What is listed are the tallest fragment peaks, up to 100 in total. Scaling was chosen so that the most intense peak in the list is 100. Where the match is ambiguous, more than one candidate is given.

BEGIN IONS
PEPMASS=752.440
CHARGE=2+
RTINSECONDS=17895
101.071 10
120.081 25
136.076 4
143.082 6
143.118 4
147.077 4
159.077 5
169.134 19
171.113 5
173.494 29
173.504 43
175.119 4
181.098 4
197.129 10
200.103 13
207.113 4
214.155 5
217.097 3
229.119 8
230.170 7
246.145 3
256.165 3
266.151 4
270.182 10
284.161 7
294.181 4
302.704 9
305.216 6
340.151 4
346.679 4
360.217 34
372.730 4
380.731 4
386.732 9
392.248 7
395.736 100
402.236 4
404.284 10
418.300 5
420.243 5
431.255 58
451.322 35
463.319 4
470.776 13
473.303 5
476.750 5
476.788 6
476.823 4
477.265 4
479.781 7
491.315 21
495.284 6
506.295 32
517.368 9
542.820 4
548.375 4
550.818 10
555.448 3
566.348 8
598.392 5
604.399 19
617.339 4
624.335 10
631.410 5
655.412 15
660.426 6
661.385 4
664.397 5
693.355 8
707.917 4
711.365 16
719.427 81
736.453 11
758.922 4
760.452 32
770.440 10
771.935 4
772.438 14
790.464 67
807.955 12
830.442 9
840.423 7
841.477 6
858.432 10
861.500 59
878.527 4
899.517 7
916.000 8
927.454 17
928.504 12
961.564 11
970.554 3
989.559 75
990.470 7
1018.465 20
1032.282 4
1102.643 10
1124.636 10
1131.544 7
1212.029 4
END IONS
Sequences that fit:
1. [TMTpro]-SVLDAAQIVGLN - 99%
Modifications: a TMTpro tag on the N-terminus | Formula: C60[13C]7H115N15[15N]2O21 | Theoretical neutral mass: 1502.8629 Da | Cleavages seen: 9 of 11 | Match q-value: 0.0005 | Protein: Heat shock protein 105 kDa (Hsph1, Q61699) | Neutral mass: 1502.865 Da | Termini: one end was not made by the enzyme | Residues whose order the peaks leave open: V9-G10, L11-N12
Peaks accounted for:
246.15  y(2)
402.24  y(4)
392.25  b(1)
491.32  b(2)
604.40  b(3)
719.43  b(4)
790.46  b(5)
861.50  b(6)
989.56  b(7)
1102.64  b(8)
229.12  y(2)-NH3
473.30  b(2)-H2O
463.32  a(2)
961.56  a(7)
270.18  internal IVG
101.07  immonium Q
305.22  whole tag

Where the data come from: Species sampled: Mus musculus. The proteins were cleaved with trypsin. The instrument in this experiment was Orbitrap Fusion; ions were fragmented by HCD.